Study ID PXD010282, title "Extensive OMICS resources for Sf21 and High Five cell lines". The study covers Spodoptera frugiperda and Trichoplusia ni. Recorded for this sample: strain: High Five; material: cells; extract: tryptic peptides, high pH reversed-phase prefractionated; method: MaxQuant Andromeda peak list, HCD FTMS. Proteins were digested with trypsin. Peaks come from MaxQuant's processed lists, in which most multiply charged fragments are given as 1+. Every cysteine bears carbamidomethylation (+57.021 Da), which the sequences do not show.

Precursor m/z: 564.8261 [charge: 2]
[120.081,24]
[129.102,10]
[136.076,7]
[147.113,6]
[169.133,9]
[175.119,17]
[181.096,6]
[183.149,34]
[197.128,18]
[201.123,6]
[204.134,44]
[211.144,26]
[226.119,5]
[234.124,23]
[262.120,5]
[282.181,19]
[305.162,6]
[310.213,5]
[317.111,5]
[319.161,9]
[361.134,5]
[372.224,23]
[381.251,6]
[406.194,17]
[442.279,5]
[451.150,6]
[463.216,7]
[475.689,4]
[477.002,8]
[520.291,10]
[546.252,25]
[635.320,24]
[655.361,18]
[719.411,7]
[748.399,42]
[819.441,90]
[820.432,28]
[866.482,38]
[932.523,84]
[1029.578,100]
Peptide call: VPLALDLMTR (prob. 99%)
Elemental formula: C50H89N13O14S
Intensity explained: 58%
Backbone bonds with an ion: 7 of 9
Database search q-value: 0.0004
Residues the ladder does not order: L7-T9
Assignments: 1029.578 (y9) | 819.441 (y7) | 932.523 (y8) | 748.399 (y6) | 183.149 (internal-PL-CO) | 211.144 (internal-PL) | 635.320 (y5) | 282.181 (internal-PLA) | 197.128 (b2) | 175.119 (y1) | 520.291 (y4) | 169.133 (a2) | 381.251 (b4) | 310.213 (b3)